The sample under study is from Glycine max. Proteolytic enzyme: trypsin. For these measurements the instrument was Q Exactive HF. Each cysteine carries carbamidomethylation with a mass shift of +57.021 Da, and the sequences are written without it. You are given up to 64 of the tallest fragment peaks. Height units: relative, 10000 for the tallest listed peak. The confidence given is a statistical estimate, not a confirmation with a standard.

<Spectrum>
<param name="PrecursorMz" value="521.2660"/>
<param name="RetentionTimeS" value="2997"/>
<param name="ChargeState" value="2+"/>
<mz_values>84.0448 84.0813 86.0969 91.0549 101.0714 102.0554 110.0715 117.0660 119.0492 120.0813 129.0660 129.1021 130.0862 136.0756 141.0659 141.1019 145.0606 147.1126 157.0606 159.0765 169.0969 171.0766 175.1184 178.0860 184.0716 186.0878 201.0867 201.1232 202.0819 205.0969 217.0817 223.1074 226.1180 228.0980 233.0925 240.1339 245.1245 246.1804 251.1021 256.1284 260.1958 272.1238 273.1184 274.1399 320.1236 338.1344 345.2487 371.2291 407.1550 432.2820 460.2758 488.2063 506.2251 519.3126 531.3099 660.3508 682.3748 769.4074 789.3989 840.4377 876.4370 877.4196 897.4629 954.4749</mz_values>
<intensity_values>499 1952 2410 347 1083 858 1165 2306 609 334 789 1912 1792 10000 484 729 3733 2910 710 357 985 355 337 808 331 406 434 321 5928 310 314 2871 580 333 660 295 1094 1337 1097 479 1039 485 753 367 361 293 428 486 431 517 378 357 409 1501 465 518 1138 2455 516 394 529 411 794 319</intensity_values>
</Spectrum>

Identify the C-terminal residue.
Lysine (K)

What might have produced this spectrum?
SGGASYSSVVK (confidence 99%)

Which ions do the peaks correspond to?
immonium K-NH3 84.0813; GA-CO internal 101.0714; a2 117.0660; GA internal 129.0660; y1-H2O 129.1021; y1-NH3 130.0862; immonium Y 136.0756; AS-H2O internal 141.0659; b2 145.0606; y1 147.1126; AS internal 159.0765; b3-H2O 184.0716; GGA internal 186.0878; b3 202.0819; a4 245.1245; y2 246.1804; SSV-H2O internal 256.1284; b4 273.1184; SSV internal 274.1399; SYS-H2O internal 320.1236; SYS internal 338.1344; y3 345.2487; y4 432.2820; y5 519.3126; y6 682.3748; y7 769.4074; y8 840.4377; y9 897.4629
Looks chimeric with: YSEEAAELK [z=2] - b2 251.1021; y2 260.1958; y4 460.2758; y5 531.3099; y6 660.3508; y7 789.3989